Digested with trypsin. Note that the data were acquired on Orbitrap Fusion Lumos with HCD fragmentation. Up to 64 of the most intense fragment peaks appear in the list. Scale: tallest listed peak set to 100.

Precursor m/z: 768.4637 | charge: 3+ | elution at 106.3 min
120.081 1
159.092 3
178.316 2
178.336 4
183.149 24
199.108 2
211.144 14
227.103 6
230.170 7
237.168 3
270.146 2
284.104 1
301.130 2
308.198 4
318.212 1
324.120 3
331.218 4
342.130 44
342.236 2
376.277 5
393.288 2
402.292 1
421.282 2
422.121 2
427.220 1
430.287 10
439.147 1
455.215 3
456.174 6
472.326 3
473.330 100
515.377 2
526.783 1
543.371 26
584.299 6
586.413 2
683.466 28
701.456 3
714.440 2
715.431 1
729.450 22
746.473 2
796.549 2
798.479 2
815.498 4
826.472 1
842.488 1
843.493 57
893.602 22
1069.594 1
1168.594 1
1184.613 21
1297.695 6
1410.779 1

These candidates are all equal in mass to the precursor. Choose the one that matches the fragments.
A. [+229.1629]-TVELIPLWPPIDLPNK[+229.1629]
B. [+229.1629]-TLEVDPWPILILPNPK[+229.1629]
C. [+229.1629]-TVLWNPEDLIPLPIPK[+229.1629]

C
The number of matched b and y ions is 4 for A, 4 for B and 17 for C.

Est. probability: 0.99
Fragment assignments:
ion	m/z
y1	376.277
y2	473.330
y2 2+	237.168
y3	586.413
y4	683.466
y4 2+	342.236
y5	796.549
y6	893.602
b1	331.218
b2	430.287
b3	543.371
b4	729.450
b5	843.493
b7	1069.594
b8	1184.613
b9	1297.695
b10	1410.779
b5-NH3	826.472
a2	402.292
a3	515.377
a4	701.456
a5	815.498
int(IP-CO)	183.149
int(PE-CO)	199.108
int(IP)	211.144
int(PE)	227.103
int(WN)	301.130
int(PLP)	308.198
int(PED-H2O)	324.120
int(PED)	342.130
int(IPLP)	421.282
int(PEDL)	455.215
int(NPED)	456.174
W immonium	159.092
whole tag	230.170